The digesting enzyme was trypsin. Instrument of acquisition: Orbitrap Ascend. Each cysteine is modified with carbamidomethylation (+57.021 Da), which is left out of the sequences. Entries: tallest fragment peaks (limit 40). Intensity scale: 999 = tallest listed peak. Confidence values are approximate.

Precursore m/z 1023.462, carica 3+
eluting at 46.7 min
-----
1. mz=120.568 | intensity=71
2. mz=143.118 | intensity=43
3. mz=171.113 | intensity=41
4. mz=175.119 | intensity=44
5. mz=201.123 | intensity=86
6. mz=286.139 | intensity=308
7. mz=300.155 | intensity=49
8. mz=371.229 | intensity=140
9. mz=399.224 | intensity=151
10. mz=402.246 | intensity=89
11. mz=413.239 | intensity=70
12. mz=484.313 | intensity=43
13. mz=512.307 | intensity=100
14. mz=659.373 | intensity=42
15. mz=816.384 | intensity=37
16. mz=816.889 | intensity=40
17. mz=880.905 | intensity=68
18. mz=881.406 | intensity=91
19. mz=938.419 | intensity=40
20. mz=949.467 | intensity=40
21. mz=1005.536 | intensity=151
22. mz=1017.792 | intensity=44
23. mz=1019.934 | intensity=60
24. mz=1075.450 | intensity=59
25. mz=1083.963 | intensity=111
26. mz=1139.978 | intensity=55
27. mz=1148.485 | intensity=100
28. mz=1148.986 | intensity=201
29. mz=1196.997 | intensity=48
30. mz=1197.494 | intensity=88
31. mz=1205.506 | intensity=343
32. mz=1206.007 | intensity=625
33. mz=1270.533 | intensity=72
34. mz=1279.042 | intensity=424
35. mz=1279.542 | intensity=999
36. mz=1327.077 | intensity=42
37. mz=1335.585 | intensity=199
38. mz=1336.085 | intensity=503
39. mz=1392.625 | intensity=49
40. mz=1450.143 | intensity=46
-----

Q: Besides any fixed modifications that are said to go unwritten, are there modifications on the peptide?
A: Yes. Modification(s): dioxidation on M10.

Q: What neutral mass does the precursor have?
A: Multiplying (m/z − 1.00728) by 3 gives a neutral mass of 3067.364 Da.

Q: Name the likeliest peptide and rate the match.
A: VADILFNEQM[+31.9898]DETEVEERNEQDVQR (confidence 0.90)

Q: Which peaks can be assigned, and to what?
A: 143.118 is a2+; 171.113 is b2+; 175.119 is y1+; 286.139 is b3+; 300.155 is int ADI; 371.229 is a4+; 399.224 is b4+; 402.246 is y3+; 413.239 is int ADIL; 484.313 is a5+; 512.307 is b5+; 659.373 is b6+; 816.384 is y13++; 816.889 is y13++ M+1; 880.905 is y14++; 881.406 is y14++ M+1; 938.419 is y15++; 1017.792 is prec-NH3+++; 1019.934 is y16++; 1075.450 is y17-NH3++; 1083.963 is y17++; 1139.978 is y18-NH3++; 1148.485 is y18++; 1148.986 is y18++ M+1; 1196.997 is y19-NH3++; 1197.494 is y19-NH3++ M+1; 1205.506 is y19++; 1206.007 is y19++ M+1; 1270.533 is y20-NH3++; 1279.042 is y20++; 1279.542 is y20++ M+1; 1327.077 is y21-NH3++; 1335.585 is y21++; 1336.085 is y21++ M+1

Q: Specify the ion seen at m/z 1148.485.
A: That peak, m/z 1148.485, is y18++: the last 18 residues (EQMDETEVEERNEQDVQR), charge 2+.

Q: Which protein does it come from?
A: Condensin complex subunit dpy-26 (dpy-26, G5EGE9), residues 685 to 709.